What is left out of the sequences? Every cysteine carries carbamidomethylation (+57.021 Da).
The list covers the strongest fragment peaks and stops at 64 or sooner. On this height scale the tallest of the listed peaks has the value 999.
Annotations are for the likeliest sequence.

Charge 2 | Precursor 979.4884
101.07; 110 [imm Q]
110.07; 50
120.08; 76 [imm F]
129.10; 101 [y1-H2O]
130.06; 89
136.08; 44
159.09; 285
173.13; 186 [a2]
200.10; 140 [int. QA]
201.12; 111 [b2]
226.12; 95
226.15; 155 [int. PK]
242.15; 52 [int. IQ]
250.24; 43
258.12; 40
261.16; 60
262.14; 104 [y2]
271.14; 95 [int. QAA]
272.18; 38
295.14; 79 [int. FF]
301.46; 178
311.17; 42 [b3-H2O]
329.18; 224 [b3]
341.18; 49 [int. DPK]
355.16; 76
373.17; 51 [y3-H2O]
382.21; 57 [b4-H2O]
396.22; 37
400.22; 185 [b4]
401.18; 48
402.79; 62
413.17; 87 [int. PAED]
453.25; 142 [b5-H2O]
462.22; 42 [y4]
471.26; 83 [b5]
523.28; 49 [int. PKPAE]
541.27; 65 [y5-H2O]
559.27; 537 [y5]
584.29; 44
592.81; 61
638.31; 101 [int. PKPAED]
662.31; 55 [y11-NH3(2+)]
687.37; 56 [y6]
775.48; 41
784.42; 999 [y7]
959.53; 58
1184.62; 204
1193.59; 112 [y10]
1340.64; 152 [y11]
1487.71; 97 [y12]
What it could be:
  SIQAAFFFFDPKPAEDK (confidence 99%)
Mods: none
Elemental formula: C94H132N20O26
Precursor error: +0.0 ppm
Intensity explained: 74%
Bond coverage: 11 of 16

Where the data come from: Sample organism: Sus scrofa domesticus. Enzyme used for proteolysis: trypsin. The instrument in this experiment was Q Exactive HF; ions were fragmented by HCD.